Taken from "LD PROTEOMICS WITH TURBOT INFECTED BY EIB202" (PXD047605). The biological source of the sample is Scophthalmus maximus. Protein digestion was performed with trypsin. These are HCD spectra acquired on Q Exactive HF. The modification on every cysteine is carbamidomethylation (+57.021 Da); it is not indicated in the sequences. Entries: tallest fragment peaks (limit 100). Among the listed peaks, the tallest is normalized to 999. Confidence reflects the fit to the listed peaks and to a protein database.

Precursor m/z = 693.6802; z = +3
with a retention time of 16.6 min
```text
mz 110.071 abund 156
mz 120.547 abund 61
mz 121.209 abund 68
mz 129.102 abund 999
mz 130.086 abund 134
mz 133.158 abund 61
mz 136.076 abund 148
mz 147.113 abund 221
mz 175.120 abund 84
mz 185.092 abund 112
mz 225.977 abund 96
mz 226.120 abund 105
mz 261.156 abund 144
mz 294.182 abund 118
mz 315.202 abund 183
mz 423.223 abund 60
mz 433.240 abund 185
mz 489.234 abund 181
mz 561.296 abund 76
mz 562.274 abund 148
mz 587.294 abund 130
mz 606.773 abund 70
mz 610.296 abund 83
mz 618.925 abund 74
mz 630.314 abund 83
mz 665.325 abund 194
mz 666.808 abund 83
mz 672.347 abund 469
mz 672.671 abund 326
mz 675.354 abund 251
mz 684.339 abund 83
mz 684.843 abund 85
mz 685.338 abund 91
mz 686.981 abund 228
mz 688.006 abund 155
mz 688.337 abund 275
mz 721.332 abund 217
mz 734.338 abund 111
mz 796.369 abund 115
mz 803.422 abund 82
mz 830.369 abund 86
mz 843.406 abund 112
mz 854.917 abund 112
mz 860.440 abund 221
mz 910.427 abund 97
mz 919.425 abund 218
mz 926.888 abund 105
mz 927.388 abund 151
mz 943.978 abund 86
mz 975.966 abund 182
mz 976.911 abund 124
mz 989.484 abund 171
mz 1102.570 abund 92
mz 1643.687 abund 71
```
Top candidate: KLETDM(ox)KDLEGQIETANK (prob. 99%)
Mods: oxidation on M6 | Mass error: -0.7 ppm | Bonds covered: 13 of 17 | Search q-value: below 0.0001 | Order not fixed by the main ion series: T4-D5, K7-D8, Q12-I13, T15-A16
Fragment assignments: 129.102 y1-H2O; 672.347 precursor-CH4SO+++; 688.337 precursor-NH3+++ iso1; 147.113 y1; 860.440 y8; 919.425 y16++; 433.240 y4; 975.966 y17++; 489.234 b8++; 989.484 y9; 688.006 precursor-NH3+++; 562.274 y5; 261.156 y2; 130.086 y1-NH3; 587.294 b5; 843.406 y8-NH3; 854.917 y15++; 734.338 b6; 910.427 y16-H2O++; 1102.570 y10; 610.296 b10++; 803.422 y7